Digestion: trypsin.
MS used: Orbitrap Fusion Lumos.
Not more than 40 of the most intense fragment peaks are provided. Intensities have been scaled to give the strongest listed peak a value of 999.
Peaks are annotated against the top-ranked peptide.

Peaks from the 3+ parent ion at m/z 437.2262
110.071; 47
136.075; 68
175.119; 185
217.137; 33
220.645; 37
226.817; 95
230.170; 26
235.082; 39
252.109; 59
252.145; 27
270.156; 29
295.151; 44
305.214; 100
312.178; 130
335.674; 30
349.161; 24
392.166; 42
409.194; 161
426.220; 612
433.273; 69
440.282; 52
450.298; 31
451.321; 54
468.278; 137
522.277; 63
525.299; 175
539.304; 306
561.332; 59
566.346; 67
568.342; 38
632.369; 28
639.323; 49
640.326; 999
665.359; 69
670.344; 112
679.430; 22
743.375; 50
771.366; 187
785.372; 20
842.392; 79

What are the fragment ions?
mz,ion
110.07,immonium H
136.08,immonium Y
175.12,y1
252.11,int(NH)
270.16,y4^2
295.15,y2-NH3
305.21,tag ion
312.18,y2
335.67,y5^2
409.19,y3-NH3
426.22,y3
440.28,a1
468.28,b1
522.28,y4-NH3
525.30,b2
539.30,y4
640.33,b3
670.34,y5
743.38,a4
771.37,b4
785.37,y6
842.39,y7

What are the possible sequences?
[TMTpro]-YGDMINHR
Match probability: 99%